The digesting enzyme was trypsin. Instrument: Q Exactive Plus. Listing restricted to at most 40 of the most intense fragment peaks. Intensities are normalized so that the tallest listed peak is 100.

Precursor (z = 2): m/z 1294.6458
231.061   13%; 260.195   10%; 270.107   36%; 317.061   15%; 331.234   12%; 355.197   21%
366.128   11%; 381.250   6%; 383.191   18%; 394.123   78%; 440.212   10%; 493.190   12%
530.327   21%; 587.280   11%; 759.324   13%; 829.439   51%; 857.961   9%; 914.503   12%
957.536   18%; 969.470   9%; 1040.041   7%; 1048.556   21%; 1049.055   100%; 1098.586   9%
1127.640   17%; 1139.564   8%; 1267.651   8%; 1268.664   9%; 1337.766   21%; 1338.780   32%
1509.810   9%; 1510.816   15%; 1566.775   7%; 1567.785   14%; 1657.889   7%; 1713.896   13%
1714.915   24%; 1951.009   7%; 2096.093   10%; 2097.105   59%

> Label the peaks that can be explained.
231.061: b_2 | 260.195: y_2 | 270.107: internal D[Carbamidomethyl]P | 331.234: y_3 | 366.128: a_3 | 381.250: internal PLGL | 383.191: internal D[Carbamidomethyl]PL | 394.123: b_3 | 440.212: internal D[Carbamidomethyl]PLG | 493.190: b_4 | 530.327: y_5 | 587.280: internal PGDIGF | 829.439: y_8 | 957.536: y_9 | 1040.041: y_20-NH3(2+) | 1048.556: y_20(2+) | 1127.640: y_11 | 1337.766: y_13 | 1338.780: y_13+i | 1509.810: y_14 | 1510.816: y_14+i | 1713.896: y_16 | 2096.093: y_20

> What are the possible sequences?
DDYVPGDIGFD[Carbamidomethyl]PLGLKPSDAQALK
ID confidence: 0.90

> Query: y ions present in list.
y2, y3, y5, y8, y9, y11, y13, y14, y16 and y20.

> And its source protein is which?
Uncharacterized protein (PTTT1_LOCUS5821, A0A8J9X3A5), residues 16 to 39.

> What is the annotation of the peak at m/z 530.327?
Ion: y_5. m/z: 530.327. Corresponds to the last 5 residues (AQALK), charge 1+.

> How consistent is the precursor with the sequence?
The deviation from the calculated m/z of 1294.6476 is -1.4 ppm.